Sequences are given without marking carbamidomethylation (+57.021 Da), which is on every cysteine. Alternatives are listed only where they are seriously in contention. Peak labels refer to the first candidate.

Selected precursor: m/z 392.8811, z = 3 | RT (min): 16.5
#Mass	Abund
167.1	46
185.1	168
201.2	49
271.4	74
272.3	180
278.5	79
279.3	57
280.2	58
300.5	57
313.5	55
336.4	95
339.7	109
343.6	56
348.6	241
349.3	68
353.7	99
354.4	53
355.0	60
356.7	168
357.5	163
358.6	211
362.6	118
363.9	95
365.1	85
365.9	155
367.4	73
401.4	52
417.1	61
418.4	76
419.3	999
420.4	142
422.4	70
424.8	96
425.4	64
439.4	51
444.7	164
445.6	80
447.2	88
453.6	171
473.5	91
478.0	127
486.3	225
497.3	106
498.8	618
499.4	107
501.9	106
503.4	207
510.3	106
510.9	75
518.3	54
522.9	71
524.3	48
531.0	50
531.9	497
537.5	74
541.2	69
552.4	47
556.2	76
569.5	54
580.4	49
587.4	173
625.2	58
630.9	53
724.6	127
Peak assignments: 185.1 (y1); 272.3 (y2); 419.3 (y3); 556.2 (y4); 503.4 (y8^2+); 531.9 (y9^2+); 401.4 (y3-H2O); 453.6 (b8^2+ or y7^2+); 420.4 (y3 isotope)
Suggested sequence: NGVR(+10.01)PSHFSR(+10.01) (almost certain, 99%)
Modified residues: a heavy SILAC label on R4 and a heavy SILAC label on R10
Molecular formula: C37[13C]12H77N11[15N]8O14
Precursor mass error: +12.9 ppm
Intensity explained: 31%
Bonds covered: 6 of 9
Protein match: Small ribosomal subunit protein eS19 (Rps19, Q9CZX8)
Residues: 85-94
Taxon: Mus musculus
Order not shown by the fragments: V3-S6

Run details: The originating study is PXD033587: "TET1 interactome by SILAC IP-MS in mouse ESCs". The sample material stems from Mus musculus. FLAG immunoprecipitation, SDS elution, SDS-PAGE with 5-7 gel slices per lane, trypsin digestion; nano reverse-phase C18 LC, LTQ-Orbitrap Velos with CID; SILAC light versus heavy (Lys6 or Lys8/Arg10) label swap. Conditions of this sample: material: embryonic stem cells; silac mix: empty vector IP (light) vs Tet1 FLAG IP (heavy). The peptides come from proteins digested with trypsin. Precursors were fragmented using CID; instrument: LTQ Orbitrap Velos. Low-resolution MS/MS; allow 0.5 m/z on fragment masses.